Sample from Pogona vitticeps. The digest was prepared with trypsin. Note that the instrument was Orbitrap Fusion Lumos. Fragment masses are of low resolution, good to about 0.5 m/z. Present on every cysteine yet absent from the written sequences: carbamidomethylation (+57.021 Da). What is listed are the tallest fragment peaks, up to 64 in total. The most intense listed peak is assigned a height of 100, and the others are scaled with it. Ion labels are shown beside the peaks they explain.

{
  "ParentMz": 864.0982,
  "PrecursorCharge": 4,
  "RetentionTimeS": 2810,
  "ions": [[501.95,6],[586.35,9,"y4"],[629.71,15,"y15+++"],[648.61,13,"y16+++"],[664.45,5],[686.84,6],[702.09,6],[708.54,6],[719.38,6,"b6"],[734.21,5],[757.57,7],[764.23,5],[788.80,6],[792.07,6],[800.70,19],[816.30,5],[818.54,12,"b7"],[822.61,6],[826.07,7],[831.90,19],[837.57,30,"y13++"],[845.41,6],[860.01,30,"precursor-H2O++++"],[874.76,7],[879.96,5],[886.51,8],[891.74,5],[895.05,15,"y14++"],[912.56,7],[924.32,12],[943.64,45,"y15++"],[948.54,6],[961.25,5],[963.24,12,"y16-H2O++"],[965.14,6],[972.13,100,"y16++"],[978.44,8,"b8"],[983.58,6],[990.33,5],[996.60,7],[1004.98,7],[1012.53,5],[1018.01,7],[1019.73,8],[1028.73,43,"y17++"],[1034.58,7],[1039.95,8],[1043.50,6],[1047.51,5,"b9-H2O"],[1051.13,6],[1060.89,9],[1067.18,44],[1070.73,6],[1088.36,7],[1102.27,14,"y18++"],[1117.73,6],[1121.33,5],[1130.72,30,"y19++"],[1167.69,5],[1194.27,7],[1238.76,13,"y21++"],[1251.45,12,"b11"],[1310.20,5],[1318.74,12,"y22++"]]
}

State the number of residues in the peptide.
Number of residues: 29.

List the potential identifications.
CVNGQCVCSEGFLGPDCGEVRCPNDCHNR, probability 99%

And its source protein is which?
Tenascin isoform X3 (TNC, A0ABM5F5I1), residues 388 to 416.

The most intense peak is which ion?
Identity of m/z 972.13: y16++ - the last 16 residues (GPDCGEVRCPNDCHNR), charge 2+.

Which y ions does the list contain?
y4, y13, y14, y15, y16, y17, y18, y19, y21 and y22.

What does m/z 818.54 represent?
That peak, m/z 818.54, is b7: the first 7 residues (CVNGQCV), charge 1+.